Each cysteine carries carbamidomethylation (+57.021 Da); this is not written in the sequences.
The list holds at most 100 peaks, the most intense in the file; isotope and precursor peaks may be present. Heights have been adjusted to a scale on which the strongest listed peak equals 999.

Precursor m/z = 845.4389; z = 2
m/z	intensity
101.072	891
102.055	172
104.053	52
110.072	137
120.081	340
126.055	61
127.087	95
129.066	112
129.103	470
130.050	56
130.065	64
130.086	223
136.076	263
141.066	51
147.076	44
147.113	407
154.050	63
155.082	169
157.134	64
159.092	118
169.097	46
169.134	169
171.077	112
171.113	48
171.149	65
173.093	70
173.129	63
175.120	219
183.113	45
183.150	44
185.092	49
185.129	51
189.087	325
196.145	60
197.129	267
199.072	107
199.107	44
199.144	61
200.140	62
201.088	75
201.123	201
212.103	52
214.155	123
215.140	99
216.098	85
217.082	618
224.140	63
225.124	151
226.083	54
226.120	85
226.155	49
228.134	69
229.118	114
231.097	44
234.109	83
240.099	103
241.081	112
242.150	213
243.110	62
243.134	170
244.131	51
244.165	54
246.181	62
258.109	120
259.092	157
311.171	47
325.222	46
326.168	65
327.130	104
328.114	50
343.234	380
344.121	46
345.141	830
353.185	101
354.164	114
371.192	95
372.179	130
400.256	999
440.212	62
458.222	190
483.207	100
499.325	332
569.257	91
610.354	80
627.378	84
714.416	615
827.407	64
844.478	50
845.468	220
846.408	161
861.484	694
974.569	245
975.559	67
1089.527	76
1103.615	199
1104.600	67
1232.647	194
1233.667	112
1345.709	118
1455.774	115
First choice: SEQLEELFSQVGPVK
Confidence: 0.99
Monoisotopic mass: 1688.8621 Da
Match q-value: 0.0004
From protein: RNA-binding protein 28 (RBM28, Q9NW13)
Residues: 17-31
Precursor neutral mass: 1688.863 Da
Assignments:
101.072 imm Q
102.055 imm E
120.081 imm F
127.087 GP-CO internal
129.103 y(1)-H2O
130.086 y(1)-NH3
147.113 y(1)
155.082 GP internal
169.134 PV-CO internal
189.087 a(2)
197.129 PV internal
199.072 b(2)-H2O
200.140 QV-CO internal
214.155 QL-CO internal
215.140 LE-CO internal
216.098 SQ internal
217.082 b(2)
225.124 LE-H2O internal
228.134 QV internal
231.097 EE-CO internal
240.099 EQ-H2O internal
241.081 EE-H2O internal
242.150 QL internal
243.134 LE internal
246.181 y(2)
258.109 EQ internal
259.092 EE internal
325.222 y(3)-H2O
327.130 b(3)-H2O
328.114 b(3)-NH3
343.234 y(3)
345.141 b(3)
353.185 EQL-H2O internal
354.164 LEE-H2O internal
371.192 EQL internal
372.179 LEE internal
400.256 y(4)
440.212 b(4)-H2O
458.222 b(4)
499.325 y(5)
569.257 b(5)-H2O
610.354 y(6)-NH3
627.378 y(6)
714.416 y(7)
861.484 y(8)
974.569 y(9)
1103.615 y(10)
1232.647 y(11)
1455.774 y(13)-H2O

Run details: Source species: Homo sapiens. Conditions of this sample: strain: HCT116 RAD21-mAID-mClover OsTIR1; material: chromatin-bound protein immunoprecipitate. Digestion enzyme: trypsin. The experiment used Q Exactive as its mass spectrometer. Multiply charged fragments may be listed at their singly charged m/z, since the data were charge-deconvoluted.